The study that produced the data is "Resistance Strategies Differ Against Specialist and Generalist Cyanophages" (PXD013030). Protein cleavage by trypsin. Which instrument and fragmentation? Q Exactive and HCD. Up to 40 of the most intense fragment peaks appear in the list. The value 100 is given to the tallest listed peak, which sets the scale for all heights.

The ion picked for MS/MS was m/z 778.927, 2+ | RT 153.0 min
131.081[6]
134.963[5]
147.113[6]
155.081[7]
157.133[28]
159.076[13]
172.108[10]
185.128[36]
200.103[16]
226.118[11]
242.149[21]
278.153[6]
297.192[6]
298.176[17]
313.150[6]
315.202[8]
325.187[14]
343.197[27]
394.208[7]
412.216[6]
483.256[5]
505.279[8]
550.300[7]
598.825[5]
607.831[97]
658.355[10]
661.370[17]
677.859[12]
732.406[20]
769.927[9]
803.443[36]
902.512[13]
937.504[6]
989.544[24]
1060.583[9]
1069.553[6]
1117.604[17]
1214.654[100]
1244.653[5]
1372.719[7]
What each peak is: y1 +K 147.113, y2 +M 278.153, y4 +NL 505.279, y6 +GV 661.370, y7 +A 732.406, y8 +A 803.443, y9 +V 902.512, y10 +S 989.544, y11 +A 1060.583, y12 +G 1117.604, y13 +P 1214.654, y13^2 607.831, y14^2 +T 658.355, y15 +G 1372.719, b2 +AL 185.128, b3 +G 242.149, b4 +T 343.197, y13-H2O^2 598.825, y15-H2O^2 677.859, b4-H2O 325.187, b7-H2O 550.300, a2 157.133, a4 315.202, parent-H2O^2 769.927, int. GT-CO 131.081, int. PG 155.081, int. GT 159.076, int. AAG 200.103, int. PGA 226.118, int. GTPG 313.150, int. PGASV 412.216, int. PGASVA 483.256
Call: ALGTPGASVAAGVNLMK
Conf.: very high, 99%
Lower-ranked matches: none
Theoretical neutral mass: 1555.8392 Da | Precursor neutral mass: 1555.839 Da | Termini: one end was not made by the enzyme | Order not fixed by the main ion series: A1-L2, G12-V13, N14-L15